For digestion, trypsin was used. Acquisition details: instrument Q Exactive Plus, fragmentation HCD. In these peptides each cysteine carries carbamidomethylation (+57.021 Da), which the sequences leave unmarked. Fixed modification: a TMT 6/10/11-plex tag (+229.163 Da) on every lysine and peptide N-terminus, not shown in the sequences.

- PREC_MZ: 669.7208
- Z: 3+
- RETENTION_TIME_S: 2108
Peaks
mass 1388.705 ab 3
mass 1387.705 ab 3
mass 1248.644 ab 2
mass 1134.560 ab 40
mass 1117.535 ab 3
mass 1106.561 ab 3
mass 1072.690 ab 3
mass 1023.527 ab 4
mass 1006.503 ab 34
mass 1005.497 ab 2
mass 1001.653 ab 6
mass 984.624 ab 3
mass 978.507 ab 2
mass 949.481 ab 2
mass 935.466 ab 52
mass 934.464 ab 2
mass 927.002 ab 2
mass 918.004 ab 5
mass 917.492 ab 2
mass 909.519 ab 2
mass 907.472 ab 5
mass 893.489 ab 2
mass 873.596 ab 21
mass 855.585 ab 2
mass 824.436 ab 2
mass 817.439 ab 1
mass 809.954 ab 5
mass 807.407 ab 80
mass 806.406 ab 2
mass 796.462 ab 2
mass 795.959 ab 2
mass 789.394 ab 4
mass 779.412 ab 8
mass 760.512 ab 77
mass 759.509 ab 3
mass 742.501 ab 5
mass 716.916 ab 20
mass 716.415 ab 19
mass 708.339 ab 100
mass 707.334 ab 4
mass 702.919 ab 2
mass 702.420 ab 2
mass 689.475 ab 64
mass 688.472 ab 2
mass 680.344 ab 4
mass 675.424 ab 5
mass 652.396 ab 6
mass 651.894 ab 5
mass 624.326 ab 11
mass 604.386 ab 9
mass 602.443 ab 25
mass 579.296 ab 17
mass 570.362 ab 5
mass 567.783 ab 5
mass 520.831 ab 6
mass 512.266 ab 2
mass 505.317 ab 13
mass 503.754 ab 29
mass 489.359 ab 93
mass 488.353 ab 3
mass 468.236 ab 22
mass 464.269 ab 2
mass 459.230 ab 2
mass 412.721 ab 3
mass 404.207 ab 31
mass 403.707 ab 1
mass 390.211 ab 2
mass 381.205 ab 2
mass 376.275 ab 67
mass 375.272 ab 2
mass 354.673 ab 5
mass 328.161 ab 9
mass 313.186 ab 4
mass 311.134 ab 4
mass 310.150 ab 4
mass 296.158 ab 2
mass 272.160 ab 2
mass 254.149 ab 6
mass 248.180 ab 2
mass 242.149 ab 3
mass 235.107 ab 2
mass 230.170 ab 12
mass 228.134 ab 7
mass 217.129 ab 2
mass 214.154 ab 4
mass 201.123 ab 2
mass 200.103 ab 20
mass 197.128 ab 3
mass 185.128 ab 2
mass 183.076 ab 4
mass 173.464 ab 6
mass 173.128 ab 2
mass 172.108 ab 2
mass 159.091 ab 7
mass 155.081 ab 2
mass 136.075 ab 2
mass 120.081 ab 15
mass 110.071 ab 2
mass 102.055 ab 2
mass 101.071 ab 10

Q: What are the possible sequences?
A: SFDEVQAQIASLLK (prob. 0.99)

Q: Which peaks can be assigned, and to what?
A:
376.28  y1
489.36  y2
602.44  y3
689.48  y4
760.51  y5
873.60  y6
1001.65  y7
1072.69  y8
464.27  b2
579.30  b3
708.34  b4
807.41  b5
935.47  b6
1006.50  b7
1134.56  b8
742.50  y5-H2O
855.59  y6-H2O
984.62  y7-NH3
789.39  b5-H2O
1117.54  b8-NH3
1387.71  b11-H2O
680.34  a4
779.41  a5
907.47  a6
978.51  a7
1106.56  a8
172.11  int. QA-CO
173.13  int. SL-CO
185.13  int. IA
200.10  int. QA
201.12  int. SL
214.15  int. QI-CO
228.13  int. VQ
242.15  int. QI
254.15  int. IAS-H2O
272.16  int. IAS
313.19  int. AQI
328.16  int. QAQ
101.07  immonium Q
102.06  immonium E
120.08  immonium F
230.17  whole tag
1388.71  b11-H2O isotope

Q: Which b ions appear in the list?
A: b2, b3, b4, b5, b6, b7 and b8.

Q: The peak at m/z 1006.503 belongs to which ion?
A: m/z 1006.503 = b7; the first 7 residues (SFDEVQA), charge 1+.